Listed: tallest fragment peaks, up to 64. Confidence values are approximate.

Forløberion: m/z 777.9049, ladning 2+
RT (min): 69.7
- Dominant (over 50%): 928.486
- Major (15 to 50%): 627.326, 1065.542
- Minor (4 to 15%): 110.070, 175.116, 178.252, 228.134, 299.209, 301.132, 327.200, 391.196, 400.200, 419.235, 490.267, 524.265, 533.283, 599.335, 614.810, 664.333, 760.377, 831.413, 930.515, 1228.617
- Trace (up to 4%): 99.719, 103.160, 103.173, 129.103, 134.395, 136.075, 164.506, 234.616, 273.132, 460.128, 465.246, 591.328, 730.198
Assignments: {"imm H": 110.070, "imm Y": 136.075, "y1": 175.116, "b3": 228.134, "a4": 299.209, "internal YH": 301.132, "b4": 327.200, "internal VYH": 400.200, "b5": 490.267, "y9-H2O++": 524.265, "y9++": 533.283, "a6": 599.335, "y10++": 614.810, "b6": 627.326, "y11++": 664.333, "y8": 928.486, "y9": 1065.542, "y10": 1228.617}
Sequence: AGVVYHPSNNELVR (90%)
Modified residues: none
Molecular formula: C68H107N21O21
Theoretical neutral mass: 1553.7950 Da
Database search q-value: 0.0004
Precursor neutral mass: 1553.795 Da
Cleavage: one end was not made by the enzyme

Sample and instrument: Recorded for this sample: organism: Saccharomyces cerevisiae. The sample was digested using trypsin. The fragments were produced by HCD.